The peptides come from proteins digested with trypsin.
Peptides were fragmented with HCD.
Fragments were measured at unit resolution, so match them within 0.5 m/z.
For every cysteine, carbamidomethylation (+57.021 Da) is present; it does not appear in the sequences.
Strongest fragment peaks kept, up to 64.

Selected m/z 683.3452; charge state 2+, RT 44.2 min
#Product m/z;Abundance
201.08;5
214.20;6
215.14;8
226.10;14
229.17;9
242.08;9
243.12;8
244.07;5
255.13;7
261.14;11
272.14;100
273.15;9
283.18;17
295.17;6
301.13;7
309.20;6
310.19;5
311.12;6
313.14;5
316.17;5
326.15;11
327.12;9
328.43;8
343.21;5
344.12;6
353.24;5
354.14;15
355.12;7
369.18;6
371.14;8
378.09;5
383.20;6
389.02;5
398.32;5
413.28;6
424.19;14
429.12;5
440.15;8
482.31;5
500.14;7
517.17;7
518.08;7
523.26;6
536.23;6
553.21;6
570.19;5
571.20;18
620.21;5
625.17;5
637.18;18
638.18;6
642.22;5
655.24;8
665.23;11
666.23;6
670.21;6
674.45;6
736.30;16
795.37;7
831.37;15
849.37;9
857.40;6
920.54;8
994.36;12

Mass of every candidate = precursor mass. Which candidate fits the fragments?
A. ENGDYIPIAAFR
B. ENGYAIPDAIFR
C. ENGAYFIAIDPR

(C)

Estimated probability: 99%
Assigned peaks: 226.10 b2-H2O, 255.13 y2-NH3, 272.14 y2, 283.18 b3-H2O, 301.13 b3, 344.12 a4, 354.14 b4-H2O, 369.18 y3-H2O, 500.14 y4, 517.17 b5-H2O, 571.20 y5, 665.23 b6-NH3, 795.37 b7, 831.37 y7, 849.37 b8-NH3, 994.36 y8